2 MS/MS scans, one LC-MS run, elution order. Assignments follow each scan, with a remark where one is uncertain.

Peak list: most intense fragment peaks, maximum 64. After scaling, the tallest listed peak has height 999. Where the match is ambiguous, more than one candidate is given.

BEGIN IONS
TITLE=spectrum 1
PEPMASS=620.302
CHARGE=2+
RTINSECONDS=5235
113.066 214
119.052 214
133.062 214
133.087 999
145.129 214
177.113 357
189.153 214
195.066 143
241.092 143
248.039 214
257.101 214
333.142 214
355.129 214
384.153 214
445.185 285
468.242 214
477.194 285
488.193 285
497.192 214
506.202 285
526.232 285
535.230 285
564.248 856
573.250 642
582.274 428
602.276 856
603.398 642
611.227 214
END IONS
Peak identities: nothing assigned
Leading candidate: not identified
Neutral mass: 1238.589 Da

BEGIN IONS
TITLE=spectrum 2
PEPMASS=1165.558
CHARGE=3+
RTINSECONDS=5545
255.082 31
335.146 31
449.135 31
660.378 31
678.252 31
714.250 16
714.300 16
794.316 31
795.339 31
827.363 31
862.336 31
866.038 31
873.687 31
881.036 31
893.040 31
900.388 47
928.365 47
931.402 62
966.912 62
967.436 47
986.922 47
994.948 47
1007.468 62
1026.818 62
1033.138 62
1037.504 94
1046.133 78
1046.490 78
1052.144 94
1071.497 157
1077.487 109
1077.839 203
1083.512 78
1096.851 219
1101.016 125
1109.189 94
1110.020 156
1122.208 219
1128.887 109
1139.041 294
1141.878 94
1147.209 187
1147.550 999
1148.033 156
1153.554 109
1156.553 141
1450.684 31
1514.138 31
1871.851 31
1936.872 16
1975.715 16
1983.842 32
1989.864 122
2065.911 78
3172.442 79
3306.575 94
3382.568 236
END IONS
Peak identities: nothing assigned
Leading candidate: no confident match
Neutral mass: 3493.652 Da

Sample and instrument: The analysed material came from Arabidopsis thaliana. Phosphopeptide-enriched protein digests from Arabidopsis plants analysed by LC-MS/MS on a TripleTOF 5600. Digestion: trypsin. The instrument was TripleTOF 5600.